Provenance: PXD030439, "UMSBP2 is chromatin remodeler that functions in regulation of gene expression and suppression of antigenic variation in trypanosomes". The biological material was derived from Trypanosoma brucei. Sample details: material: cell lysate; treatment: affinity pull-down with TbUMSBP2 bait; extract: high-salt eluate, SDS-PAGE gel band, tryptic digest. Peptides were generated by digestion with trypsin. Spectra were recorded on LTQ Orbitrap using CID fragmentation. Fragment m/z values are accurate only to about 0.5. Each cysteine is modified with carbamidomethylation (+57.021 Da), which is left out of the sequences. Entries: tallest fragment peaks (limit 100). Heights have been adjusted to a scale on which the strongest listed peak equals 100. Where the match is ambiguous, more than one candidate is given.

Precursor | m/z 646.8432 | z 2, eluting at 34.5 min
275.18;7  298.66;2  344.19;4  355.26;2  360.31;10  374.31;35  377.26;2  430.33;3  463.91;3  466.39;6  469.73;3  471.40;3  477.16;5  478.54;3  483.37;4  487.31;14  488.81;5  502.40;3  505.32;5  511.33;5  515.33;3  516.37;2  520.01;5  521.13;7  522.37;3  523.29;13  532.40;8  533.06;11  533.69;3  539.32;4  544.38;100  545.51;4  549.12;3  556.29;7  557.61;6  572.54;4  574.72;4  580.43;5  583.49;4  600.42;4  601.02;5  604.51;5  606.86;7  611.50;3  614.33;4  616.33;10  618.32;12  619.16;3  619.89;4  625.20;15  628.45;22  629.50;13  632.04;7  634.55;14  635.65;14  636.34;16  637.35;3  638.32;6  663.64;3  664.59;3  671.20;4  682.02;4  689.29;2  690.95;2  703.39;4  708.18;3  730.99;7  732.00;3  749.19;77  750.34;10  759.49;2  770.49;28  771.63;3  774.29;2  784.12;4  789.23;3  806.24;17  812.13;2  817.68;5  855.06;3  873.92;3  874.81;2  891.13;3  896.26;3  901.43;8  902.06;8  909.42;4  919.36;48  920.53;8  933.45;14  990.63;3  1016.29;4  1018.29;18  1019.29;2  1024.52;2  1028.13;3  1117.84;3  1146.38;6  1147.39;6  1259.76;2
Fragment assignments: y5 (544.38), b6 (749.19), b8 (919.36), y3 (374.31), y7 (770.49), b9 (1018.29), b7 (806.24), b5 (636.34), y8 (933.45), y4 (487.31), b4 (523.29), b5-18 (618.32), b3 (360.31), b6+i (750.34), b8-18 (901.43), b8+i (920.53), y2 (275.18), y5+i (545.51), b5+i (637.35), y7+i (771.63), b5-18+i (619.16), b9+i (1019.29)
First choice: DDEYILGIVQK (very high)
Chemical formula: C58H93N13O20 | Theoretical neutral mass: 1291.6660 Da | Intensity explained: 55% | Bond coverage: 7 of 10 | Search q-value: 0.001 | Order taken from the database: D1-E3, Q10-K11